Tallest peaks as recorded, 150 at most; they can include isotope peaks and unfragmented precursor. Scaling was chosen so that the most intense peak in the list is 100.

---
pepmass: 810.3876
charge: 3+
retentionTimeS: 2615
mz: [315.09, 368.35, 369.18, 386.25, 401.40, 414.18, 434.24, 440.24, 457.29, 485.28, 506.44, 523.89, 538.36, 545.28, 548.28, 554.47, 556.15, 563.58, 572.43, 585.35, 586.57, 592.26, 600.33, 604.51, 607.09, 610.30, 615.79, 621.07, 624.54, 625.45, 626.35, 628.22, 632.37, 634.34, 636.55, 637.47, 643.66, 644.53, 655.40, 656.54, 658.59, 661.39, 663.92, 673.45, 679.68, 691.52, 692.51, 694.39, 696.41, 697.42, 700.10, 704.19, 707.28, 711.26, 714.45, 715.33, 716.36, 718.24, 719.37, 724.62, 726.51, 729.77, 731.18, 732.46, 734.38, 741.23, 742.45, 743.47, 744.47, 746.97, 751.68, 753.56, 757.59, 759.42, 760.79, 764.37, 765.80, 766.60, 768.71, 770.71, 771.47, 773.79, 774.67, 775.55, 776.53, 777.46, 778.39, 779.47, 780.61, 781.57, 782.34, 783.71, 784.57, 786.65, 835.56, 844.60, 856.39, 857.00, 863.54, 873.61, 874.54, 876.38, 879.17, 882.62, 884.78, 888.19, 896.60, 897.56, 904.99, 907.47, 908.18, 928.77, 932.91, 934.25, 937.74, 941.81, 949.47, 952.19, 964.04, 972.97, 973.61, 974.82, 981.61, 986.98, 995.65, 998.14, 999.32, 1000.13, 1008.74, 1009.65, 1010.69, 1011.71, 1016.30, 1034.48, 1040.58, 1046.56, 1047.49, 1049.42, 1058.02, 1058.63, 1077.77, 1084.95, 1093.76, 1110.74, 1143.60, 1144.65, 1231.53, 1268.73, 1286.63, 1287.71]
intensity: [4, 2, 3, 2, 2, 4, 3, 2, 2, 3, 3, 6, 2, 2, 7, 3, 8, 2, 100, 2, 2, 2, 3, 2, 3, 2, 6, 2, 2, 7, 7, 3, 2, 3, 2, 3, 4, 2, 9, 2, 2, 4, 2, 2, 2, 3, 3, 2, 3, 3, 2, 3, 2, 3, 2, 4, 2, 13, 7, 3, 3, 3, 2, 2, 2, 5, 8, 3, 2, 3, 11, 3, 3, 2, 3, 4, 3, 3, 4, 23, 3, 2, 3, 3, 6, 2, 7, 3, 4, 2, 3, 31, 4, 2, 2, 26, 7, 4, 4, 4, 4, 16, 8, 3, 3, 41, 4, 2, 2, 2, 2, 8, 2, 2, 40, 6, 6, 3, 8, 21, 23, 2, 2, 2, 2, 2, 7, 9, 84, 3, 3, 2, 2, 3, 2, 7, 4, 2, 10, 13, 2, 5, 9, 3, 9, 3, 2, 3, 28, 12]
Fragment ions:
y4: 434.24
y5 +N: 548.28
y6 +L: 661.39
y7 +G: 718.24
y9 +C[+57.0215]A: 949.47
y10 +P: 1046.56
y11 +P: 1143.60
y11²⁺: 572.43
y14²⁺ +RDS: 751.68
y16²⁺ +AD: 844.60
y17²⁺ +S: 888.19
y18²⁺ +V: 937.74
y19²⁺ +A: 972.97
y20²⁺ +A: 1008.74
y21²⁺ +V: 1058.02
y22²⁺ +A: 1093.76
b4: 315.09
b5 +V: 414.18
b6 +A: 485.28
b8 +AV: 655.40
b9 +S: 742.45
b14: 1286.63
y17-H2O²⁺: 879.17
b19-NH3²⁺ or b19-H2O²⁺: 876.38
b8 isotope: 656.54
y7 isotope: 719.37
b9 isotope: 743.47
y10 isotope: 1047.49
y11 isotope: 1144.65
b14 isotope: 1287.71
Match: DGAAVAAVSADRDSPPC[+57.0215]AGLNATSR (99%)
Molecular formula: C97H161N33O38S
Bonds covered: 15 of 24
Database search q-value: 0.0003

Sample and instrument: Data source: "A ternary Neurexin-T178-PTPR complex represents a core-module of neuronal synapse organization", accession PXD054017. The study's record names Mus musculus and Rattus norvegicus. Sample details: material: brain membrane fraction; treatment: affinity purification with anti-TAFA1; method: Orbitrap Elite, CID top10. Proteolytic enzyme: trypsin. For these spectra the fragmentation method was CID. Low-resolution MS/MS; allow 0.5 m/z on fragment masses.